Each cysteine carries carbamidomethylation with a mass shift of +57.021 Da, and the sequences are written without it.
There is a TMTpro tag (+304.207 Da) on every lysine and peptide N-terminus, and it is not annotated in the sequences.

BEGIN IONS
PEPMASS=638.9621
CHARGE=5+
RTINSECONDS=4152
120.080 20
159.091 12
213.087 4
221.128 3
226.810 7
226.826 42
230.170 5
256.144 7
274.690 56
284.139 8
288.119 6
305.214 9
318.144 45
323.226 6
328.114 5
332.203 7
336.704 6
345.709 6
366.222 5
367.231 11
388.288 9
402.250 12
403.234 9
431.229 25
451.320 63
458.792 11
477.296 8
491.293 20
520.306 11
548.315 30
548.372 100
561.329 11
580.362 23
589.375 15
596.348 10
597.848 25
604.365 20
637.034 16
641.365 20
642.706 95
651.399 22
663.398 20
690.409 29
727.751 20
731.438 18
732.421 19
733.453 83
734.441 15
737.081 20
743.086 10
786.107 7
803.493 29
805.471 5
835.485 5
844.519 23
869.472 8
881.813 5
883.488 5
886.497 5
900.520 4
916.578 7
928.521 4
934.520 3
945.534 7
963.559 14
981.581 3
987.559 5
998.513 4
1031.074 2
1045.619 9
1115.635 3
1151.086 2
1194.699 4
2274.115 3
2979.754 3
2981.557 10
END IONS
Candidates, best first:
* QQVALHNVSPKDPWFTADPK, 0.65
* QQVAIHNVSPKDPWFTADPK, 0.35
The I/L forms fit the peaks equally well.
Neutral mass: 3189.774 Da
Peak identities for the first candidate: y1 (451.320); y2 (548.372); y2^2 (274.690); y3 (663.398); y3^2 (332.203); y4 (734.441); y5 (835.485); b2 (561.329); b4 (731.438); b5 (844.519); b6 (981.581); b6^2 (491.293); b7^2 (548.315); b8 (1194.699); b8^2 (597.848); b9^2 (641.365); b11^3 (604.365); b12^2 (963.559); b12^3 (642.706); b14^3 (737.081); b15^3 (786.107); b18^3 (881.813); internal-DP (213.087); internal-PW-CO (256.144); internal-PW (284.139); internal-TAD (288.119); internal-SPKD (732.421); internal-PKDPW (928.521); F immonium (120.080); W immonium (159.091); tag ion (305.214)

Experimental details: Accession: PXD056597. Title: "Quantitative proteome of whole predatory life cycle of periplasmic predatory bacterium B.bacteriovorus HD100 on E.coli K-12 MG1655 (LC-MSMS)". Derived from Bdellovibrio bacteriovorus HD100. Conditions of this sample: strain: HD100 and K-12 MG1655; material: cell pellet; genotype: wild type; medium: Ca/HEPES buffer. The protease here was trypsin. The instrument in this experiment was Orbitrap Fusion Lumos.